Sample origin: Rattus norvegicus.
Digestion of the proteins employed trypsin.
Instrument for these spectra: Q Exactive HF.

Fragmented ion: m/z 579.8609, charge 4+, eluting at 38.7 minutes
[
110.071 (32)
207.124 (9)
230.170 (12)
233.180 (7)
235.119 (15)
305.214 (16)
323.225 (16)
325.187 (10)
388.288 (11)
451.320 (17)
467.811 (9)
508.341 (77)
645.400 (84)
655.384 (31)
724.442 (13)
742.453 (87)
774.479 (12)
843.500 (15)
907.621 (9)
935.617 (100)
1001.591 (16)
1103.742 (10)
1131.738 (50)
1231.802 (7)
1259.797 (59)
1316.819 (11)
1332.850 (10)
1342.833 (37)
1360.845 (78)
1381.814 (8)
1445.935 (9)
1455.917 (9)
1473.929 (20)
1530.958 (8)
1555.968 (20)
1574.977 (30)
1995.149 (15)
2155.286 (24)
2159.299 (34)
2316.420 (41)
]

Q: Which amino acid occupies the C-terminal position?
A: The residue is lysine (K).

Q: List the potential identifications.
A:
#1 (tmtpro)-PTK(tmtpro)PVQTITPHGK(tmtpro) | 99%

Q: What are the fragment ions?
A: 110.071 immonium H, 207.124 int PH-CO, 235.119 int PH, 305.214 tag ion, 325.187 int PVQ, 451.320 y1, 508.341 y2, 645.400 y3, 724.442 y4-H2O, 742.453 y4, 843.500 y5, 907.621 a3, 935.617 b3, 1103.742 a5, 1131.738 b5, 1231.802 a6, 1259.797 b6, 1332.850 a7, 1342.833 b7-H2O, 1360.845 b7, 1381.814 y10, 1445.935 a8, 1455.917 b8-H2O, 1473.929 b8, 1574.977 b9, 2316.420 p

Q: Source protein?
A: Syntaxin-binding protein 5 (Stxbp5, Q9WU70), residues 270 to 282.

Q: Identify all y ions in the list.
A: y1, y2, y3, y4, y5 and y10.